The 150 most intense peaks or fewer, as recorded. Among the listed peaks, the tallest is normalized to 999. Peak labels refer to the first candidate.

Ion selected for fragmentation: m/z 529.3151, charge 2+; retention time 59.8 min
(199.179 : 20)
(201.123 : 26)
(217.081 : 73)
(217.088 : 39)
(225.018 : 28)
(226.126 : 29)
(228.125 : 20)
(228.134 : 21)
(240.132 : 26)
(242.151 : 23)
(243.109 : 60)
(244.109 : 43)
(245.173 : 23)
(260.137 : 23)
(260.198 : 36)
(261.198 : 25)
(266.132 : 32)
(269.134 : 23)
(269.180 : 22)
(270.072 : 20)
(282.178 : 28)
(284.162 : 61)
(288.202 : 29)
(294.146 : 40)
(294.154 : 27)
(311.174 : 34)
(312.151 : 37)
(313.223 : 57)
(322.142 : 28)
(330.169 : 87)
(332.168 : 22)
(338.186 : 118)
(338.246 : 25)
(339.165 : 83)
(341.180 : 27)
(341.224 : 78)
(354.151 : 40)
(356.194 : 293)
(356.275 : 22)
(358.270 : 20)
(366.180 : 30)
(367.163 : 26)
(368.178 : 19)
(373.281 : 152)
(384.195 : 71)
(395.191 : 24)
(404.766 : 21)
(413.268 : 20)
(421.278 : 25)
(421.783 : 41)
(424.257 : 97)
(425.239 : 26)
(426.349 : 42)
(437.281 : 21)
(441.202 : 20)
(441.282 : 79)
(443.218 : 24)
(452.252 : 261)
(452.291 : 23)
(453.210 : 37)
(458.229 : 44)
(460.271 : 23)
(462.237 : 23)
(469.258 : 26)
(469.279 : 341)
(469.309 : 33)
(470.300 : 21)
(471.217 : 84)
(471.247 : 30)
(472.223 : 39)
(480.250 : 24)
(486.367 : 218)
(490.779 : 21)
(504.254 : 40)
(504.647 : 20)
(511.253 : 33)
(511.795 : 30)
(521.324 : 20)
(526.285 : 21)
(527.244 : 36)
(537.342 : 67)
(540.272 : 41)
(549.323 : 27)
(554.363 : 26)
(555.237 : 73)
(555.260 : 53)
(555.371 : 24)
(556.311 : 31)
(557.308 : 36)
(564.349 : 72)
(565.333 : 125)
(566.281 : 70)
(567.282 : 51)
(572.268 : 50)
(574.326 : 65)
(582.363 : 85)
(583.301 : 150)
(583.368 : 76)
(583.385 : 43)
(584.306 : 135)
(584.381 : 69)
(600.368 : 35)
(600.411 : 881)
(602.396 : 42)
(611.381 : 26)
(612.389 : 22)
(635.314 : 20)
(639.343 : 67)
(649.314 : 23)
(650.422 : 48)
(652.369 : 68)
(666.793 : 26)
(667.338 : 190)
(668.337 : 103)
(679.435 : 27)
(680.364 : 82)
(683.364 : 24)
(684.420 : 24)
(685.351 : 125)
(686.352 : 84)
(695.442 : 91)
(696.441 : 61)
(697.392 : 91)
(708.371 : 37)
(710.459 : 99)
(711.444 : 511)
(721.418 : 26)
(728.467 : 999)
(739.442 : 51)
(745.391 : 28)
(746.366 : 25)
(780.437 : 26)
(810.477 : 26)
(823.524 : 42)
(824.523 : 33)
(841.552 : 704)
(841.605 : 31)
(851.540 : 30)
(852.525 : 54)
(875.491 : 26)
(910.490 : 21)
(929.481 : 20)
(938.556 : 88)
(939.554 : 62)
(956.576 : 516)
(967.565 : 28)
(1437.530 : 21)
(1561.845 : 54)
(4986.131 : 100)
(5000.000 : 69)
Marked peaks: 260.198: y2, 373.281: y3, 486.367: y4, 600.411: y5, 728.467: y6, 841.552: y7, 421.278: y7 2+, 956.576: y8, 217.081: b2, 330.169: b3, 458.229: b4, 572.268: b5, 685.351: b6, 583.385: y5-NH3, 711.444: y6-NH3, 938.556: y8-H2O, 312.151: b3-H2O, 441.202: b4-NH3, 555.237: b5-NH3, 667.338: b6-H2O, 780.437: b7-H2O, 228.134: int NL, 242.151: int LQ, 243.109: int QN, 356.194: int LQN, 469.279: int LQNL, 668.337: b6-H2O isotope, 686.352: b6 isotope, 939.554: y8-H2O isotope
Peptide: TDLQNLLLK
Posterior probability: 0.99
Modified residues: none; Calculated monoisotopic mass: 1056.6179 Da; Mass error: -2.1 ppm; Matched intensity: 53%; Bonds covered: 7 of 8; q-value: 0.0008; Precursor neutral mass: 1056.616 Da; Stretches of unproven order: L8-K9

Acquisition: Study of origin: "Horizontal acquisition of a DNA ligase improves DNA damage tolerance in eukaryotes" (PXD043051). Sample origin: Adineta vaga. Recorded for this sample: material: whole animal soluble protein extract. Digestion was done with trypsin. MS used: timsTOF Pro.